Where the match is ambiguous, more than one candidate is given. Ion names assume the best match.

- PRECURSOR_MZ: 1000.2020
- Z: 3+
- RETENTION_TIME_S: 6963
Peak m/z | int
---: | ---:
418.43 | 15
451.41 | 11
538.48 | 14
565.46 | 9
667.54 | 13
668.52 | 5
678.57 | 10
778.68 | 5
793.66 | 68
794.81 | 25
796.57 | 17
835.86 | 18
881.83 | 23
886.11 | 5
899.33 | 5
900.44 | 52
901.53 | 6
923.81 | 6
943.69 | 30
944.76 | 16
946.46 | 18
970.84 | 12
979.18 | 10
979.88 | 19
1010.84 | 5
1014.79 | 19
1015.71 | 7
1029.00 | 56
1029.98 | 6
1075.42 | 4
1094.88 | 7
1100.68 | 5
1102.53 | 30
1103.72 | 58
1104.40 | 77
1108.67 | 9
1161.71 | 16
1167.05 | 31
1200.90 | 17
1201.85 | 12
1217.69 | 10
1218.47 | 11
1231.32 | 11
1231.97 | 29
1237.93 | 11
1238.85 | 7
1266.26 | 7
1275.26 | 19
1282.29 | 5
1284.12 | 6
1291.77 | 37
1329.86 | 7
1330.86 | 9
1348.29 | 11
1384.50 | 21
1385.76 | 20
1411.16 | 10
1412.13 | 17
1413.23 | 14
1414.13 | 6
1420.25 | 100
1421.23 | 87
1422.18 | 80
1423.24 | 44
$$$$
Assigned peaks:
mz,ion
418.43,b(1)
451.41,y(1)
538.48,y(2)
565.46,b(2)
667.54,y(3)
668.52,y(3) M+1
678.57,b(3)
778.68,y(4)-H2O
793.66,b(4)
794.81,b(4) M+1
796.57,y(4)
835.86,b(9)++
881.83,y(9)++
900.44,b(10)++
943.69,y(5)
944.76,y(5) M+1
946.46,y(10)++
1010.84,y(11)++
1014.79,y(6)
1015.71,y(6) M+1
1029.00,b(12)++
1075.42,y(12)++
1094.88,y(13)-H2O++
1102.53,b(13)++
1103.72,y(13)++
1108.67,b(7)
1167.05,b(14)++
1200.90,y(7)
1201.85,y(7) M+1
1217.69,y(15)++
1231.32,b(15)++
1282.29,y(16)-H2O++
1329.86,y(8)
Best candidate: [TMTpro]-LFLDGEEEK[TMTpro]EWAFEESK[TMTpro]
P(correct): 0.99
Alternative assignments: none found
Chemical formula: C119[13C]21H211N23[15N]6O42
Calculated monoisotopic mass: 2997.5793 Da
Precursor error: +1.6 ppm
Organism: Homo sapiens
Neutral mass: 2997.584 Da
Residues the ladder does not order: none

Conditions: Source organism: Homo sapiens. Digestion was done with trypsin. The fragments were produced by CID. Low-resolution MS/MS; allow 0.5 m/z on fragment masses.